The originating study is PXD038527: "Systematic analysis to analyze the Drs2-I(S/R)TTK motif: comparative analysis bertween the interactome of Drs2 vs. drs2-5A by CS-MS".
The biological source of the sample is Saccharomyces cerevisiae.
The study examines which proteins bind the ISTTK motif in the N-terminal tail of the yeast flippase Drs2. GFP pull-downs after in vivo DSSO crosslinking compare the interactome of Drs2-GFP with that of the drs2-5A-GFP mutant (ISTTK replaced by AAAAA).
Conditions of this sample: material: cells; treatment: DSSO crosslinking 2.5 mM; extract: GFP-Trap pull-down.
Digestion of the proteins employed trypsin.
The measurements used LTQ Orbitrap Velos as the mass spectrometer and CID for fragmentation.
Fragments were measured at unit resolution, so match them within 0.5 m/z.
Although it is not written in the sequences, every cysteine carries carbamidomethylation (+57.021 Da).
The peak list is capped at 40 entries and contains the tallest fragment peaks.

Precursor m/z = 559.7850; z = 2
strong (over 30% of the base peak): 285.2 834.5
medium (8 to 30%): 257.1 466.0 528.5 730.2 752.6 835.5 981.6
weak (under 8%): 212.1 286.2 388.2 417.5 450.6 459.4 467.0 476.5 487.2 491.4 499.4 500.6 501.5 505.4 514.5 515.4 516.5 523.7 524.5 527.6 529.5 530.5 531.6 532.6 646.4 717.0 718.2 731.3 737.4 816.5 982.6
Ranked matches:
- HFPSYVGPSK (99%)
PTMs: none; Error: -0.2 ppm; Matched intensity: 61%; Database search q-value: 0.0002
Fragment annotation:
- y4, 388.2
- y5, 487.2
- y7, 737.4
- y8, 834.5
- y9, 981.6
- y9++, 491.4
- b2, 285.2
- y8-H2O, 816.5
- a2, 257.1
- y8 iso1, 835.5
- y9 iso1, 982.6